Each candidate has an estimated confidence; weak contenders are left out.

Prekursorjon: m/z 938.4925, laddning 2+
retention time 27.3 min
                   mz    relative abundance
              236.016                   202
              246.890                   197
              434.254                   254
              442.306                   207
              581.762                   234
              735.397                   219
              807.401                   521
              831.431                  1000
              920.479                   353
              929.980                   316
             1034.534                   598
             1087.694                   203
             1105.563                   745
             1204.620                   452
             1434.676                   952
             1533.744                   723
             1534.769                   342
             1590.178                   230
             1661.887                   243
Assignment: TIKVDDVANLTASSASQR
Estimated confidence: high, 90%
Next best: none found
Monoisotopic mass: 1874.9698 Da; Intensity explained: 73%; Bonds covered: 8 of 17; Observed mass: 1874.970 Da; Stretches of unproven order: T1-I2, T11-R18
Peak identities:
807.401,y8
920.479,y9
1034.534,y10
1105.563,y11
1204.620,y12
1434.676,y14
1533.744,y15
831.431,y16++
442.306,b4
929.980,precursor-NH3++

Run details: The sample analysed here came from Ferrimicrobium acidiphilum DSM 19497. Experimental condition: strain: DSM 19497; material: cells. enzyme=trypsin. Recorded with HCD fragmentation (instrument: Orbitrap Fusion).